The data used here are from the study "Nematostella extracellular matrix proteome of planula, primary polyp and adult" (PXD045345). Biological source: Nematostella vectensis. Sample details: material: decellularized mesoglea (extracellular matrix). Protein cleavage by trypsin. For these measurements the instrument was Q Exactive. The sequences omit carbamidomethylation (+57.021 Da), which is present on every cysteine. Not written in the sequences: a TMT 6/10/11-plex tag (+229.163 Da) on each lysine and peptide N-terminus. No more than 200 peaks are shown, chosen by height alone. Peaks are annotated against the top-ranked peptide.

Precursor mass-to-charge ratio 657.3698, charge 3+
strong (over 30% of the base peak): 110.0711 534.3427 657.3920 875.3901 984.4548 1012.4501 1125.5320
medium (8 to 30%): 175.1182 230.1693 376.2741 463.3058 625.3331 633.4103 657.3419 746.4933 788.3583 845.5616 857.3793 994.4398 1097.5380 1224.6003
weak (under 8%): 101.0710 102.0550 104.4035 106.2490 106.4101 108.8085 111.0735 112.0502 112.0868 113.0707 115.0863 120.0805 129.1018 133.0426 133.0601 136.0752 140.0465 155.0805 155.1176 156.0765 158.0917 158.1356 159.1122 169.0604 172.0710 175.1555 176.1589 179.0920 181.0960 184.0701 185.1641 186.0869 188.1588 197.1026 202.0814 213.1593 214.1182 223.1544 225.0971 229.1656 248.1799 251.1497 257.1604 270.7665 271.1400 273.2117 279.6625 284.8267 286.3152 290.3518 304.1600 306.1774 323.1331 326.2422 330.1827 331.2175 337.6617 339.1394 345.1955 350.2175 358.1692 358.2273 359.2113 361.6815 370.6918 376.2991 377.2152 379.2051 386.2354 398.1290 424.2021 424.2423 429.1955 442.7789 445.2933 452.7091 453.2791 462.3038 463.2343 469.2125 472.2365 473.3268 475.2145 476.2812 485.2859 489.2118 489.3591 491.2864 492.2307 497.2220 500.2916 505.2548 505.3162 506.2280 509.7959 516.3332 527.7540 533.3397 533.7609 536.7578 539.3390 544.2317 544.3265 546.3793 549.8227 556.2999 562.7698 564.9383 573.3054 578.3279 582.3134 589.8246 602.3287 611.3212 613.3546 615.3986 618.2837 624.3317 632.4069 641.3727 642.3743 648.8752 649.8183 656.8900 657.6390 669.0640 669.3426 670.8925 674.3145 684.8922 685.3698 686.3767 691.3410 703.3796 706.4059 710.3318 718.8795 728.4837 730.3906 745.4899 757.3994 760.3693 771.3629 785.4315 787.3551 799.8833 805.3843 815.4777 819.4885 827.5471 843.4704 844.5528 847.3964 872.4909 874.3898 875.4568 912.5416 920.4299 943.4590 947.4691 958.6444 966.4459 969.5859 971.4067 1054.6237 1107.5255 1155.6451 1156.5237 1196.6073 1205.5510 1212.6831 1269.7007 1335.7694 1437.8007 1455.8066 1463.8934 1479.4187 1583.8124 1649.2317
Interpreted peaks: y1 +K (376.2741), y2 +S (463.3058), y3 +A (534.3427), y4 +V (633.4103), y5 +L (746.4933), y6 +V (845.5616), y7 +L (958.6444), b1 +E (359.2113), b4 +DEA (674.3145), b5 +N (788.3583), b6 +S (875.3901), b7 +H (1012.4501), b8 +L (1125.5320), b9 +V (1224.6003), b10++ +L (669.3426), b11++ +V (718.8795), y2-H2O (445.2933), y2-H2O++ (223.1544), y3-H2O (516.3332), y4-H2O (615.3986), y5-H2O (728.4837), y6-H2O (827.5471), b6-H2O (857.3793), b7-H2O (994.4398), b8-H2O (1107.5255), a1 (331.2175), a5 (760.3693), a6 (847.3964), a7 (984.4548), a8 (1097.5380), a9 (1196.6073), internal AN-CO (158.0917), internal NS-H2O (184.0701), internal LV-CO (185.1641), internal AN (186.0869), internal SH-CO (197.1026), internal NS (202.0814), internal LV (213.1593), internal SH (225.0971), internal HL (251.1497), internal LVL (326.2422), internal NSH (339.1394), internal HLV (350.2175), immonium E (102.0550), immonium H (110.0711), tag ion (230.1693), immonium H iso1 (111.0735)
Possible peptides: {"EDEANSHLVLVASK": 0.99}
Formula: C80[13C]8H146N20[15N]2O28 | Precursor mass error: -0.5 ppm | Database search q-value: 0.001 | Order not fixed by the main ion series: D2-A4